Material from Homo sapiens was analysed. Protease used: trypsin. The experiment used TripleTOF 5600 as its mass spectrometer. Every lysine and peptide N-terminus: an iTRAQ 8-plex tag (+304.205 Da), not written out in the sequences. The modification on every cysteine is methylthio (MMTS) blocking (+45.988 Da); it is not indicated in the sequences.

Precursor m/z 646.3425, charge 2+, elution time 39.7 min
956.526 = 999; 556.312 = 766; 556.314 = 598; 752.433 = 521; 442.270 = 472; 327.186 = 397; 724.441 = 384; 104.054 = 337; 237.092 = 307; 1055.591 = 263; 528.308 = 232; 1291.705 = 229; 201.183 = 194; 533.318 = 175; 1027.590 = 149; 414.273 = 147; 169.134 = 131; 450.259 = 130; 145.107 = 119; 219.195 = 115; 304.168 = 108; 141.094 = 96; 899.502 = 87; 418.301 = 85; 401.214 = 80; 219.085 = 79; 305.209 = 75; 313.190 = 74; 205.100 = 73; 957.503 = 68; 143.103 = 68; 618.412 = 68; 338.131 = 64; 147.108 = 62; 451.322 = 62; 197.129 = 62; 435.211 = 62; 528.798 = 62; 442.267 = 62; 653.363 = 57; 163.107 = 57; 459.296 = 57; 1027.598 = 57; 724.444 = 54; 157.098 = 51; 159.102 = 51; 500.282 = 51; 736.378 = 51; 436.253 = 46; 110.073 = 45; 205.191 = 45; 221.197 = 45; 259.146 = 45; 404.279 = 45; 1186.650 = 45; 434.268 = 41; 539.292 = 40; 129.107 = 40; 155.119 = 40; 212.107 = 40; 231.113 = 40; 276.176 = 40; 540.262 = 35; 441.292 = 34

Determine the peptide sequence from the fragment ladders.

Converting the precursor at m/z 646.3425 (2+) to neutral mass gives 1290.670 Da.

The b ladder begins at 1.007 (a proton) and is read from the N-terminus:
b1 442.270: +441.263 = H with the terminal +304.21
b2 556.314: +114.044 = N
b3 653.363: +97.049 = P
b4 752.433: +99.070 = V
b5 899.502: +147.069 = F
b6 956.526: +57.024 = G
b7 1055.591: +99.065 = V
b8 1186.650: +131.059 = M
Interval from the last b ion to the full peptide (MH+ less H2O): 87.02 = S

The peptide matched here is HNPVFGVMS; its mass is calculated as 1290.670 Da.

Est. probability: 0.99
Peak assignments: 237.092 = y2+, 736.378 = y7+, 442.270 = b1+, 556.314 = b2+, 653.363 = b3+, 752.433 = b4+, 899.502 = b5+, 450.259 = b5++, 956.526 = b6+, 1055.591 = b7+, 528.308 = b7++, 1186.650 = b8+, 539.292 = b2-NH3+, 414.273 = a1+, 724.441 = a4+, 1027.598 = a7+, 157.098 = internal GV, 169.134 = internal PV-CO, 197.129 = internal PV, 104.054 = imm M, 110.073 = imm H